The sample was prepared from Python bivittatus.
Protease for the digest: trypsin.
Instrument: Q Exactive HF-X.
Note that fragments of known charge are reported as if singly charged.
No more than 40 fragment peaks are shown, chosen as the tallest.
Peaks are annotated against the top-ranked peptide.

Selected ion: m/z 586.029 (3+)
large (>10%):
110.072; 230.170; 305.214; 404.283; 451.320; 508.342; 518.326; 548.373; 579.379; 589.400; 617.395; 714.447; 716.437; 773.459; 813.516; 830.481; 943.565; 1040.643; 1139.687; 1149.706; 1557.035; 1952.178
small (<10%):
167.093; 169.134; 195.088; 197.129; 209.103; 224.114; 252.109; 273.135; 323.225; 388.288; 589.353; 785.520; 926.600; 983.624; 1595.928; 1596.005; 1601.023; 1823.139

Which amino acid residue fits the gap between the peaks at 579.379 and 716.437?
That is a gap of 137.058, so it matches histidine (H) (residue mass 137.059).

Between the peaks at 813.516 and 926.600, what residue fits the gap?
Peak-to-peak difference 113.084; matches leucine or isoleucine (L/I), residue mass 113.084.

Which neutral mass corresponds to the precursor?
It is 1755.065 Da, since (m/z − 1.00728) × 3 gives that value.

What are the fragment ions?
617.395 b3, 110.072 imm. H, 508.342 y2, 579.379 y3, 518.326 b2, 813.516 b5, 830.481 y6, 451.320 y1, 716.437 y4, 1139.687 y9, 589.400 a3, 1040.643 b8, 404.283 b1, 943.565 y7, 305.214 cleaved tag, 714.447 b4, 773.459 y5, 926.600 b6, 197.129 internal VP, 167.093 internal GH-CO, 209.103 internal HA, 169.134 internal VP-CO, 252.109 internal GGH, 589.353 b9^2+, 785.520 a5, 195.088 internal GH, 983.624 b7

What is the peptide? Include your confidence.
{"(+304.21)-VNVPVIGGHAGK(+304.21)": "very strong, 99%"}

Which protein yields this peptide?
Malate dehydrogenase (MDH2, A0A9F2WB68), residues 192 to 203.